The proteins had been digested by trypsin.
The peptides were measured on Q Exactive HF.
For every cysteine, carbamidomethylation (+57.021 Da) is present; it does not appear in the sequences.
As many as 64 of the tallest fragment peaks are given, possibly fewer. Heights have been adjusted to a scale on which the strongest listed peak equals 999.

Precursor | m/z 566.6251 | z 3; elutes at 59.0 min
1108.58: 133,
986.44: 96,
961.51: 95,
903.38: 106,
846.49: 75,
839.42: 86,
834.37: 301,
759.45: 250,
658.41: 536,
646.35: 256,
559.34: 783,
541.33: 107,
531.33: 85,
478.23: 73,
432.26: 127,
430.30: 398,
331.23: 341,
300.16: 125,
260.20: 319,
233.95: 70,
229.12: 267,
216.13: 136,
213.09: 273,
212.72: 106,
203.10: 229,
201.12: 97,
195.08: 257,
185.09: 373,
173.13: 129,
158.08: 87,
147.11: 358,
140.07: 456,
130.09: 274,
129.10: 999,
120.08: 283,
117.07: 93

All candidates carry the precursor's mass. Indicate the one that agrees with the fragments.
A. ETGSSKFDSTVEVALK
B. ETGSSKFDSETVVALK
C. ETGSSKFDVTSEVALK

Option: A; peptide: ETGSSKFDSTVEVALK.

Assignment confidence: 0.99
Ions assigned: 129.10 is y1-H2O, 559.34 is y5, 658.41 is y6, 430.30 is y4, 147.11 is y1, 331.23 is y3, 260.20 is y2, 834.37 is b8-H2O, 120.08 is immonium F, 130.09 is y1-NH3, 213.09 is b2-H2O, 229.12 is internal VE, 759.45 is y7, 203.10 is a2, 216.13 is internal SK, 1108.58 is y10, 173.13 is internal TV-CO, 300.16 is internal EVA, 541.33 is y5-H2O, 201.12 is internal TV, 961.51 is y9, 846.49 is y8, 478.23 is internal SKFD